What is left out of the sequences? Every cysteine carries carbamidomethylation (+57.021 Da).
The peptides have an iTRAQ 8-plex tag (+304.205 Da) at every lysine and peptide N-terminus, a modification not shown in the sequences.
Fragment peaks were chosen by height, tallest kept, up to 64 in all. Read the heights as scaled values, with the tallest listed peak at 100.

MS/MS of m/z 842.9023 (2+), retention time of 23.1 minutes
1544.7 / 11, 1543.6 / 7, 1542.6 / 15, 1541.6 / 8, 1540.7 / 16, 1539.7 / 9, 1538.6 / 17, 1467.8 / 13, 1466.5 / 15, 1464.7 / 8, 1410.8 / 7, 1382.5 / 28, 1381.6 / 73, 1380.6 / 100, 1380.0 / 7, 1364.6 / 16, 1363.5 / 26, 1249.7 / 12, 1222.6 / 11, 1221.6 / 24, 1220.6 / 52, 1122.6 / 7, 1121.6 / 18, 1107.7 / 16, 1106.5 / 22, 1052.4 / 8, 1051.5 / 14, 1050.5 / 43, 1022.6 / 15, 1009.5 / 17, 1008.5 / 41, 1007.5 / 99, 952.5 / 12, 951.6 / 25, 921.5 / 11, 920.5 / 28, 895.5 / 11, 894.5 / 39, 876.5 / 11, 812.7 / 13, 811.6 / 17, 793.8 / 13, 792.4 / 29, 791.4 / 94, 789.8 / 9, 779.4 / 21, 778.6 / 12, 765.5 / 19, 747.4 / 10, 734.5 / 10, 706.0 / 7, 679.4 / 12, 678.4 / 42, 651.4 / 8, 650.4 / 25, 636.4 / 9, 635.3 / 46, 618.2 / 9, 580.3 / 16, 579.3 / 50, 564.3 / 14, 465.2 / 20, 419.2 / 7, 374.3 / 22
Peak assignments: 564.3 is y4, 635.3 is y5 +A, 734.5 is y6 +V, 791.4 is y7 +G, 920.5 is y8 +E, 1007.5 is y9 +S, 1106.5 is y10 +V, 1220.6 is y11 +N, 465.2 is b1 +C, 579.3 is b2 +N, 678.4 is b3 +V, 765.5 is b4 +S, 894.5 is b5 +E, 951.6 is b6 +G, 1050.5 is b7 +V, 1121.6 is b8 +A, 1249.7 is b9 +Q, 419.2 is y3-NH3, 618.2 is y5-NH3, 747.4 is b4-H2O, 876.5 is b5-H2O, 650.4 is a3, 1022.6 is a7, 580.3 is b2 13C, 636.4 is y5 13C, 679.4 is b3 13C, 792.4 is y7 13C, 895.5 is b5 13C, 921.5 is y8 13C, 952.5 is b6 13C, 1008.5 is y9 13C, 1051.5 is b7 13C, 1107.7 is y10 13C, 1122.6 is b8 13C, 1221.6 is y11 13C
Call: CNVSEGVAQCTR (prob. 99%)
Mods: only the fixed ones | Error: -4.4 ppm | Share of listed intensity explained: 63% | Bonds covered: 9 of 11 | Order taken from the database: C10-R12

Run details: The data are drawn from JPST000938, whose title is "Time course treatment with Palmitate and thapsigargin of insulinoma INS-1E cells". Sample organism: Rattus rattus. Recorded for this sample: material: INS-1E insulinoma cells; strain: INS-1E. Cleavage enzyme: trypsin. Run on LTQ Orbitrap Velos, fragmented with CID. Low-resolution MS/MS; allow 0.5 m/z on fragment masses.